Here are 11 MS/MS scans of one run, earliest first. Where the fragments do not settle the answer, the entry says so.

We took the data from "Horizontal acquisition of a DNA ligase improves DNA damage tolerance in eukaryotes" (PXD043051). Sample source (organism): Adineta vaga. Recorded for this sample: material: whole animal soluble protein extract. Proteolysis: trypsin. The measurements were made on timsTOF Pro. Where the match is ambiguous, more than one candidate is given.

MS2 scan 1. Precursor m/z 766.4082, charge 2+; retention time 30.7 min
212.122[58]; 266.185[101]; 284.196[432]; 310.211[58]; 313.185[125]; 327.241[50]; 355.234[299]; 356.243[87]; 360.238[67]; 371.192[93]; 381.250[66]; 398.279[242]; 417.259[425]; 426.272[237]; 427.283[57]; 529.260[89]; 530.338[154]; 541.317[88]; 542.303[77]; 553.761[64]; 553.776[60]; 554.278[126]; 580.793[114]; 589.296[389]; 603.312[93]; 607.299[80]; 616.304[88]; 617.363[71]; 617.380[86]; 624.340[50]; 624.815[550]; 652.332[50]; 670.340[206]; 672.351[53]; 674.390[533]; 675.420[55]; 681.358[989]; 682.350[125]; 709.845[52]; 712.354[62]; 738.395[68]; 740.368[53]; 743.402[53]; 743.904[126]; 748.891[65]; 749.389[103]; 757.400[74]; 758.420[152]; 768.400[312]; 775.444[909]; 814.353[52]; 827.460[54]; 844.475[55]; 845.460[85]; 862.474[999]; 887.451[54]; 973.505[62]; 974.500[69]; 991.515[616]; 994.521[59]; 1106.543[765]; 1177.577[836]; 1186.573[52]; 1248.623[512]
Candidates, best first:
#1 GLLAADESTGSIGK(+57.02)R, probability 0.70
Marked peaks:
b3-H2O+: 266.185
b3+: 284.196
a4+: 327.241
b4+: 355.234
y2+: 360.238
int LAAD: 371.192
a5+: 398.279
y3+: 417.259
b5+: 426.272
y4+: 530.338
y10++: 553.776
y11++: 589.296
y12-NH3++: 616.304
y5+: 617.380
y12++: 624.815
b7-H2O+: 652.332
b7+: 670.340
y13-H2O++: 672.351
y6+: 674.390
y13++: 681.358
precursor-H2O++: 757.400
y7-NH3+: 758.420
y7+: 775.444
y8-H2O+: 844.475
y8-NH3+: 845.460
y8+: 862.474
y9-H2O+: 973.505
y9-NH3+: 974.500
y9+: 991.515
y10+: 1106.543
y11+: 1177.577
y12+: 1248.623

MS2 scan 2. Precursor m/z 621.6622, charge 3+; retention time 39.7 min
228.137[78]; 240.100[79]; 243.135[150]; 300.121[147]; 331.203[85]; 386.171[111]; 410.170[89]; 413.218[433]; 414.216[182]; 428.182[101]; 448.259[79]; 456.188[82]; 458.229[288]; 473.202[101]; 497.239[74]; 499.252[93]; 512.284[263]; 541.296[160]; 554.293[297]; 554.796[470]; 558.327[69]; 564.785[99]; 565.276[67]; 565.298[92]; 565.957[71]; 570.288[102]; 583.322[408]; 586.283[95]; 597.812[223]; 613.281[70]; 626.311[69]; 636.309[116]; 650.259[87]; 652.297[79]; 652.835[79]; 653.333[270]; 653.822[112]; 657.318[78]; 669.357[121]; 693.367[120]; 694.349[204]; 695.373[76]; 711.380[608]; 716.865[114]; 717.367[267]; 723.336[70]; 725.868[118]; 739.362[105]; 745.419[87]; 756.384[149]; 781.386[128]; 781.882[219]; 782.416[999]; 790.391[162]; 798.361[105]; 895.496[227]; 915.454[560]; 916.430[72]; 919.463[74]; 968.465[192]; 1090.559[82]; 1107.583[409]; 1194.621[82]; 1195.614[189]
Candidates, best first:
#1 VAIEQQSPDIAQAVHEK, probability 0.50
#2 VALEQQSPDIAQAVHEK, probability 0.50
Leucine and isoleucine cannot be told apart here.
Marked peaks under the best match:
int IE: 243.135
int SPD: 300.121
y3+: 413.218
y8++: 448.259
int EQQS: 473.202
int IEQQ: 499.252
y4+: 512.284
b5+: 541.296
y10++: 554.293
y5+: 583.322
y11++: 597.812
y12-H2O++: 652.835
y12-NH3++: 653.333
b6+: 669.357
y6-H2O+: 693.367
y6-NH3+: 694.349
y6+: 711.380
y13-H2O++: 716.865
y13++: 725.868
b7-NH3+: 739.362
b7+: 756.384
y14-H2O++: 781.386
y14-NH3++: 781.882
y7+: 782.416
y14++: 790.391
y8+: 895.496
b9+: 968.465
y10-NH3+: 1090.559
y10+: 1107.583
y11+: 1194.621

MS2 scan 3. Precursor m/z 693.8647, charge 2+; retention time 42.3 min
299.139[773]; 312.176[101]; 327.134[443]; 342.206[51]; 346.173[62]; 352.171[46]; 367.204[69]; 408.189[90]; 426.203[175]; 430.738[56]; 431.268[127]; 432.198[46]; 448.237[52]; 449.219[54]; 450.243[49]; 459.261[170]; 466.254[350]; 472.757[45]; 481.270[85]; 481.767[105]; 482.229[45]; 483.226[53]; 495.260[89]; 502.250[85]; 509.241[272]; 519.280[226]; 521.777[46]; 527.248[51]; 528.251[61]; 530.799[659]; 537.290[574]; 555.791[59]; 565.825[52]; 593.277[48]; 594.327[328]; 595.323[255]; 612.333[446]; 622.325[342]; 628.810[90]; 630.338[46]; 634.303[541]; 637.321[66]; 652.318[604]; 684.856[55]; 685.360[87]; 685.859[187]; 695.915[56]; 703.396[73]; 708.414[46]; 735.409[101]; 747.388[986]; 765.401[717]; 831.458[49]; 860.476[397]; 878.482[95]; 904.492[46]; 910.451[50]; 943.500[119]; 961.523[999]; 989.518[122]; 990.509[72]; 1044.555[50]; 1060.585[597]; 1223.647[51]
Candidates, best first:
#1 YYVTIID(-18.01)APGHR, probability 0.55
Marked peaks:
a2+: 299.139
y2+: 312.176
b2+: 327.134
y3-NH3+: 352.171
b3-H2O+: 408.189
b3+: 426.203
y8++: 430.738
y4-NH3+: 449.219
y4+: 466.254
y9-NH3++: 472.757
y9++: 481.270
b4-H2O+: 509.241
b4+: 527.248
y10++: 530.799
y5+: 537.290
y11++: 612.333
b5-H2O+: 622.325
y6+: 634.303
precursor-H2O++: 684.856
precursor-NH3++: 685.360
b6-H2O+: 735.409
y7+: 747.388
y8+: 860.476
y9-H2O+: 943.500
y9+: 961.523
y10+: 1060.585
y11+: 1223.647

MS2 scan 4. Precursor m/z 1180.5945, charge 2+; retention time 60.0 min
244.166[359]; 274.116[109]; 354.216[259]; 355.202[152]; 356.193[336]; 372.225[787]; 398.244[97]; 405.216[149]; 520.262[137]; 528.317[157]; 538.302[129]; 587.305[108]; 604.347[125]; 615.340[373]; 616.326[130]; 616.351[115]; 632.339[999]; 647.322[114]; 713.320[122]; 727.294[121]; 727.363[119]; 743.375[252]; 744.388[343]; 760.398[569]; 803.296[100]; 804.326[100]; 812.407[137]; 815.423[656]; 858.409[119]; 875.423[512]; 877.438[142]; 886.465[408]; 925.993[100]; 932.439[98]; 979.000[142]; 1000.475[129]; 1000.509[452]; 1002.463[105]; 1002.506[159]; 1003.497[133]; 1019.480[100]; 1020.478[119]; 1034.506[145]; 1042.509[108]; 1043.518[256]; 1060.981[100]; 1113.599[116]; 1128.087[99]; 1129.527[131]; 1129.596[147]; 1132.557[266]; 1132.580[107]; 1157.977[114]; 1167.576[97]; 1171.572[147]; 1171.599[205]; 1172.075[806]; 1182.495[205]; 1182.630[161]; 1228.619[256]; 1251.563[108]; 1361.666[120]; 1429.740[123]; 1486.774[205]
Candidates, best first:
#1 IYQNIQDGSLDLNAAESGVQPK, probability 0.99
Calculated monoisotopic mass: 2359.1656 Da; Backbone bonds with an ion: 17 of 21
Marked peaks:
y2+: 244.166
y3-H2O+: 354.216
y3-NH3+: 355.202
int QNI: 356.193
y3+: 372.225
b3+: 405.216
y5+: 528.317
a5+: 604.347
y6+: 615.340
b5+: 632.339
y7-NH3+: 727.363
y15++: 743.375
y7+: 744.388
b6+: 760.398
y8+: 815.423
b7-NH3+: 858.409
b7+: 875.423
y9+: 886.465
b8+: 932.439
y10+: 1000.509
b9-NH3+: 1002.463
b9+: 1019.480
b9+ 13C: 1020.478
y20++: 1042.509
y11+: 1113.599
b10+: 1132.557
precursor-H2O++: 1171.572
precursor-NH3++: 1172.075
y12+: 1228.619

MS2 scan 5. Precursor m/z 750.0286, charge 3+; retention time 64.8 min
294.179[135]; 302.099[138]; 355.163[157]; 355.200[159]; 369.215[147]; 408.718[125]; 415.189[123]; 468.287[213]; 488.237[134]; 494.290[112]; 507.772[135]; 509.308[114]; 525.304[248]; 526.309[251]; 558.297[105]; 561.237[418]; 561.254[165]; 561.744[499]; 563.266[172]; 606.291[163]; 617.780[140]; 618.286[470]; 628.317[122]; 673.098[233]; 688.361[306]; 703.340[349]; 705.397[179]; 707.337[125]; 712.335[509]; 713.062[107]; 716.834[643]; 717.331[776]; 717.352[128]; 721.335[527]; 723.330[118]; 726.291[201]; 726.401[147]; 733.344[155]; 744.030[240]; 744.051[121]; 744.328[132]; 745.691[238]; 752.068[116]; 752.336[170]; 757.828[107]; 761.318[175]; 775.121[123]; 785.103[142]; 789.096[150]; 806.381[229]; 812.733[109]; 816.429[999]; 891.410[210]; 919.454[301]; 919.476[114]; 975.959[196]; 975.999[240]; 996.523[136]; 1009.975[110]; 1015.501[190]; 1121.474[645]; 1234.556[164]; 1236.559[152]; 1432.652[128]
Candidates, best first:
#1 IPSAVGYQPTLAT(-18.01)DMGTMQER, probability 0.55
#2 IPSAVGYQPTLATD(-18.01)MGTMQER, probability 0.30
The peaks do not settle the modification site.
Marked peaks under the best match:
int PSAV: 355.200
b4+: 369.215
y3-NH3+: 415.189
b5+: 468.287
b6+: 525.304
y10++: 561.237
y4+: 563.266
y11++: 617.780
b7+: 688.361
y20+++: 712.335
y13++: 716.834
y13++ 13C: 717.331
y6+: 721.335
precursor-H2O+++: 744.030
b8+: 816.429
y18++: 975.959
b10-H2O+: 996.523
y10+: 1121.474
y11+: 1234.556
y13+: 1432.652

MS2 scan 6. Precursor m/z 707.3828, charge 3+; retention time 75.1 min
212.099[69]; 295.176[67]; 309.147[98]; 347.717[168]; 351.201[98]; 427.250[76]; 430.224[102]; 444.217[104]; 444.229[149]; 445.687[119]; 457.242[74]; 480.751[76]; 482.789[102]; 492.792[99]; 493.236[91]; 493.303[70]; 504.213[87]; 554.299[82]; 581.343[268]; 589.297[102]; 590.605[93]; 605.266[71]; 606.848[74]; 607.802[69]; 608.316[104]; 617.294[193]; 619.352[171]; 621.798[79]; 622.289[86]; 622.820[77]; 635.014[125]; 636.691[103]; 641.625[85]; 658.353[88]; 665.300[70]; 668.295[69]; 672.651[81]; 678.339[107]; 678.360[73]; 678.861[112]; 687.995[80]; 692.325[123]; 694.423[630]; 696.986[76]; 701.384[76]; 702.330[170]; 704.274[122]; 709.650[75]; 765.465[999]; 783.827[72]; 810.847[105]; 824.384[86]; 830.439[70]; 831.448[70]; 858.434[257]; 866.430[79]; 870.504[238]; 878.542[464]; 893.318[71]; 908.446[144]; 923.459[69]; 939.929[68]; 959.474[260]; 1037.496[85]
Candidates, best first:
#1 RLALDTTVLVESYTLPDGR via the M+1 peak, probability 0.65
Marked peaks:
y4+: 444.217
y6+: 658.353
b8+: 870.504
y8+: 908.446
y9+: 1037.496

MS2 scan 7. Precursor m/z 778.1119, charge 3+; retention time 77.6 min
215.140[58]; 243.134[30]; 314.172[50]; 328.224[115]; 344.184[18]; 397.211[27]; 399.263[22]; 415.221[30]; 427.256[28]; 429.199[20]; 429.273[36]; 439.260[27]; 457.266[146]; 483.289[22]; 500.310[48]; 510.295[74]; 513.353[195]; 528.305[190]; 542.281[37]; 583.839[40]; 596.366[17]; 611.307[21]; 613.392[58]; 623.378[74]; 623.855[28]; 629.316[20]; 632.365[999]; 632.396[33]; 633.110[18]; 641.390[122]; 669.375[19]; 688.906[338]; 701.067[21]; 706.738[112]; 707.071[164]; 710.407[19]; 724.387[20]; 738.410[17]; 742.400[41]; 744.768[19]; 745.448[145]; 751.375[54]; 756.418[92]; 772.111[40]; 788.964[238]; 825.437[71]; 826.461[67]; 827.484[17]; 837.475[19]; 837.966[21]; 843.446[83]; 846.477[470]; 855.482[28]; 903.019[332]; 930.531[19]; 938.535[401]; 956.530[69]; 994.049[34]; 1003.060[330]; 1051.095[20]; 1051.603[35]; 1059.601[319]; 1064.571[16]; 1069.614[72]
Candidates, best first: unidentified

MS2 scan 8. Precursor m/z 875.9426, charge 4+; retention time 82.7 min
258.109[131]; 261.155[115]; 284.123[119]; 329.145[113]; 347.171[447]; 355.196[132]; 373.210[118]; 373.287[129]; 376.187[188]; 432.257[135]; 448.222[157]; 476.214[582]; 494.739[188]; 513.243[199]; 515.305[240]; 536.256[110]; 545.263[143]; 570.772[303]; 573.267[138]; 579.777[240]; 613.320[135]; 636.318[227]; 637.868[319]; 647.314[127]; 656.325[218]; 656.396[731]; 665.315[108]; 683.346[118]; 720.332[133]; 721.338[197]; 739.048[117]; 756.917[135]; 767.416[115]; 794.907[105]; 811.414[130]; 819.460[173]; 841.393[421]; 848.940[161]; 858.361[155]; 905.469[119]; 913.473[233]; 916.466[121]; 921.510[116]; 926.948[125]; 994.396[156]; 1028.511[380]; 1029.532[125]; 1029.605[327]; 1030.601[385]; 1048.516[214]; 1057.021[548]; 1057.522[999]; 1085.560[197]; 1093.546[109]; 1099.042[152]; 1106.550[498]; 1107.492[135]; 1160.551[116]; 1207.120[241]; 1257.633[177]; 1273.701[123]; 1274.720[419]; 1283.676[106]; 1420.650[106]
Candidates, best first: unassigned

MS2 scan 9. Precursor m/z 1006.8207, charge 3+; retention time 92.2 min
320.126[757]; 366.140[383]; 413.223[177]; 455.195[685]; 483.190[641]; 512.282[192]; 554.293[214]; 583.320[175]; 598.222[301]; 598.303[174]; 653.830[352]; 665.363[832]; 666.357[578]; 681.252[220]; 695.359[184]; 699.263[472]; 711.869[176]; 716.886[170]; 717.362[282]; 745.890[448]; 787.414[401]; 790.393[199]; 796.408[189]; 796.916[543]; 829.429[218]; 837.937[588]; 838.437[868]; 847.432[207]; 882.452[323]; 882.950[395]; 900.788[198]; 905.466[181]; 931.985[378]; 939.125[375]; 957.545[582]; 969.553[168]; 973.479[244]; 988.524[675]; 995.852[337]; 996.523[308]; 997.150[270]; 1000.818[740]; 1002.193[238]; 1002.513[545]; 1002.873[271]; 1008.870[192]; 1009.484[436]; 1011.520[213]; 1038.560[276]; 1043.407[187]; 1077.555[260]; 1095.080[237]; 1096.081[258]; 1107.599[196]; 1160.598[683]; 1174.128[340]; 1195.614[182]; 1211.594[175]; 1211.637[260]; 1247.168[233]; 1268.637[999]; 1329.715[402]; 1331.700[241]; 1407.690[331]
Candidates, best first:
#1 GFDFN(+0.98)TM(+15.99)NVLVALEQQSPDIAQAVHEK, probability 0.80
#2 GFDFNTM(+15.99)N(+0.98)VLVALEQQSPDIAQAVHEK, probability 0.05
The peaks do not settle the modification site.
Marked peaks under the best match:
b3+: 320.126
y4+: 512.282
y10++: 554.293
y5+: 583.320
y13-NH3++: 717.362
y14++: 790.393
y15-H2O++: 837.937
y15-H2O++ 13C: 838.437
y16++: 882.452
y16++ 13C: 882.950
y17++: 931.985
y18++: 988.524
precursor-H2O+++: 1000.818
b9+: 1043.407
y20++: 1095.080
y10+: 1107.599
y25++: 1407.690

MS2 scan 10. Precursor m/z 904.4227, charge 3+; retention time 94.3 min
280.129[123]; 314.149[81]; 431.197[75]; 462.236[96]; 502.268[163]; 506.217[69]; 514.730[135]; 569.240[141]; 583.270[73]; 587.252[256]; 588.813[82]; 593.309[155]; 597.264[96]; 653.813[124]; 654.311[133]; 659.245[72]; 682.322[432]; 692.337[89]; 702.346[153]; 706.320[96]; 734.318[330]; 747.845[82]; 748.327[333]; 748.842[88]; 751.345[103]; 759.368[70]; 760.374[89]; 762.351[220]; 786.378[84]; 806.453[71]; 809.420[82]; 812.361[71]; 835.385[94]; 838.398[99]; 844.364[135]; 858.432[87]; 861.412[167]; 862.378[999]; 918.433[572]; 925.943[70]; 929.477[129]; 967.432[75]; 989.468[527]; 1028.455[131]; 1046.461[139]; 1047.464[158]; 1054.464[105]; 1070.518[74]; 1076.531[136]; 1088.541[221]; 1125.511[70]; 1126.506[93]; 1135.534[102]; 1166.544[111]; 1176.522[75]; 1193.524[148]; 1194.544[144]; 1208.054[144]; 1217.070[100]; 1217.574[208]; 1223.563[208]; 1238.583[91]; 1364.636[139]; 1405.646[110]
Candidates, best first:
#1 C(+57.02)PESLFQPSFLGMEVAGIHETTFN, probability 0.99
Calculated monoisotopic mass: 2710.2407 Da; Backbone bonds with an ion: 13 of 23; Specificity: one end was not made by the enzyme
Marked peaks:
y2+: 280.129
int LGME: 431.197
int PSFLG: 502.268
b5-H2O+: 569.240
b5+: 587.252
int PESLFQ: 702.346
a6+: 706.320
b6+: 734.318
y6+: 748.327
b7-H2O+: 844.364
y7+: 861.412
b7+: 862.378
y8+: 918.433
y9+: 989.468
b9-H2O+: 1028.455
b9+: 1046.461
b9+ 13C: 1047.464
y10-H2O+: 1070.518
y10+: 1088.541
b10+: 1193.524
b22-NH3++: 1208.054
y11+: 1217.574
y13+: 1405.646

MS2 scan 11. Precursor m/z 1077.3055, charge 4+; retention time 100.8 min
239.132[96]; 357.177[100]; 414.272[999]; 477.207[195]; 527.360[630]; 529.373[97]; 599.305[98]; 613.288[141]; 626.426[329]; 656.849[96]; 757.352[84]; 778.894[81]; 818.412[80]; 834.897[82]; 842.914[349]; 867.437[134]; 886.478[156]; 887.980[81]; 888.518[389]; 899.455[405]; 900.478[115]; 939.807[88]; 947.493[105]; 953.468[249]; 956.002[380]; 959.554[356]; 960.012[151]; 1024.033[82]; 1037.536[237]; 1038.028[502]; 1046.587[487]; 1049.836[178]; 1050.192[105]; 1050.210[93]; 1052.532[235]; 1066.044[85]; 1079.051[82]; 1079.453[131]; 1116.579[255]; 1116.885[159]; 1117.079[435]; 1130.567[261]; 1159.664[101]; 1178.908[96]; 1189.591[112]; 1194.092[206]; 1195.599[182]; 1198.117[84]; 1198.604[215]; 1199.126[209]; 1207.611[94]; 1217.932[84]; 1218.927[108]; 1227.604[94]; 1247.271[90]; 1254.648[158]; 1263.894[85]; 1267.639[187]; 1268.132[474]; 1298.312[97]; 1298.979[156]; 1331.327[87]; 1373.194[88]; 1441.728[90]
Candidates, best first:
#1 AAIRDDDPVVFLENELIYGQQFAISDEALSPDFVLPIGK via the M+1 peak, probability 0.85
Calculated monoisotopic mass: 4304.1893 Da; Backbone bonds with an ion: 17 of 38
Marked peaks:
int LEN: 357.177
y4+: 414.272
int YGQQ: 477.207
y5+: 527.360
y6+: 626.426
b12++: 656.849
b7+: 757.352
b15++: 842.914
y17++: 886.478
y8+: 888.518
b16++: 899.455
b17-NH3++: 947.493
b9+: 953.468
b17++: 956.002
y18++: 960.012
y19++: 1024.033
b18++: 1037.536
b10+: 1052.532
b19++: 1066.044
y20-H2O++: 1079.051
y21++: 1116.579
y21++ 13C: 1117.079
y22-NH3++: 1189.591
b21++: 1194.092
y22++: 1198.117
y23++: 1254.648
b22++: 1267.639
b22++ 13C: 1268.132
b13+: 1441.728